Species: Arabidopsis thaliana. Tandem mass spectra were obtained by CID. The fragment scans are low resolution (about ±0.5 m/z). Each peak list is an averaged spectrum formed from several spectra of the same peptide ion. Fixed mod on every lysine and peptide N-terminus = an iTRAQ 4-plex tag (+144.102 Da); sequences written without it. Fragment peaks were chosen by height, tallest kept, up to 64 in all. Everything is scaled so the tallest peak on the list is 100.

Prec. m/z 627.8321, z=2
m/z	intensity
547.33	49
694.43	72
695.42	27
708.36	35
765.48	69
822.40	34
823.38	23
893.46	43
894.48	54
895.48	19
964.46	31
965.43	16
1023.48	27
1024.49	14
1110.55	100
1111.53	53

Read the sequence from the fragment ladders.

A neutral mass of 1253.650 Da follows from the precursor at m/z 627.8321 with charge 2+.

The y series is read from the C-terminus and starts from water plus a proton (19.018):
y? 547.33: +528.31 = unidentified residues
y? 694.43: +147.10 = F
y? 765.48: +71.05 = A
y? 894.48: +129.00 = E
y? 1023.48: +129.00 = E
Subtract the last y ion from the whole peptide (MH+): 231.18 = S with the terminal +144.10

The b series goes from the N-terminus, and its starting value is a proton (1.007):
b? 708.36: +707.35 = unidentified residues
b? 822.40: +114.04 = N
b? 893.46: +71.06 = A
b? 964.46: +71.00 = A
Whole peptide (MH+, less water) minus the last b ion: 272.19 = K(+144.10)

Answer: the peptide is SEEAFNAAK, with calculated mass 1253.650 Da.

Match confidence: 99%
Marked peaks: 547.33 is y4+; 694.43 is y5+; 695.42 is y5+ 13C; 708.36 is b5+; 765.48 is y6+; 822.40 is b6+; 823.38 is b6+ 13C; 893.46 is b7+; 894.48 is y7+; 895.48 is y7+ 13C; 964.46 is b8+; 965.43 is b8+ 13C; 1023.48 is y8+; 1024.49 is y8+ 13C